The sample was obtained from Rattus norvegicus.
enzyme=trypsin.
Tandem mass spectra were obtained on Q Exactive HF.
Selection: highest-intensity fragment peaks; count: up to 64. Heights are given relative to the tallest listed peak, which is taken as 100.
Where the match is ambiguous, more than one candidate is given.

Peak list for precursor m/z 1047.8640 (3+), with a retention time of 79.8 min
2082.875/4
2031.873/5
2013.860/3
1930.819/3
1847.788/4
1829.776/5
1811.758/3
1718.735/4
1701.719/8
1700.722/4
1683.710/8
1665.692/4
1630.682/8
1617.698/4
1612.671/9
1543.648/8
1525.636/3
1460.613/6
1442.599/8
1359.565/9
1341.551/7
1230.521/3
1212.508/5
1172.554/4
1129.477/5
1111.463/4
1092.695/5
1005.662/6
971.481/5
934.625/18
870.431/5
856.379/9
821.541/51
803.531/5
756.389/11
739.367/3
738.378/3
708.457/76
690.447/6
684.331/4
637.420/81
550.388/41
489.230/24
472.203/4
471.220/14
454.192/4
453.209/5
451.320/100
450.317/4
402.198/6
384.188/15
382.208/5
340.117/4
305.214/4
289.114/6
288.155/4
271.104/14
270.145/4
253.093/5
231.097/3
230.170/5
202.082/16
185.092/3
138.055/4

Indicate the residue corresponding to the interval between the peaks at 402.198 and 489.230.
Peak-to-peak difference 87.032; matches serine (S), residue mass 87.032.

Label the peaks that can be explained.
451.320 [y1]; 550.388 [y2]; 637.420 [y3]; 708.457 [y4]; 821.541 [y5]; 934.625 [y6]; 1005.662 [y7]; 1092.695 [y8]; 202.082 [b2]; 289.114 [b3]; 402.198 [b4]; 489.230 [b5]; 756.389 [b8]; 870.431 [b9]; 971.481 [b10]; 1172.554 [b12]; 1617.698 [b17]; 1718.735 [b18]; 1847.788 [b19]; 690.447 [y4-H2O]; 803.531 [y5-H2O]; 271.104 [b3-H2O]; 384.188 [b4-H2O]; 471.220 [b5-H2O]; 472.203 [b5-NH3]; 738.378 [b8-H2O]; 739.367 [b8-NH3]; 1700.722 [b18-H2O]; 1701.719 [b18-NH3]; 1829.776 [b19-H2O]; 1930.819 [b20-H2O]; 2031.873 [b21-H2O]; 185.092 [int. SP]; 231.097 [int. ET]; 270.145 [int. SSL-H2O]; 288.155 [int. SSL]; 382.208 [int. PGLN]; 305.214 [whole tag]

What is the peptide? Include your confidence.
NSSLSPGLNTSNGDGSETETTSAILASVK(tmtpro) - 99%

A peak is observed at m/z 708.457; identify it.
m/z 708.457 is assigned as y4, that is, the last 4 residues (ASVK), charge 1+.

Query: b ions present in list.
b2, b3, b4, b5, b8, b9, b10, b12, b17, b18 and b19.

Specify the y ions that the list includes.
y1, y2, y3, y4, y5, y6, y7 and y8.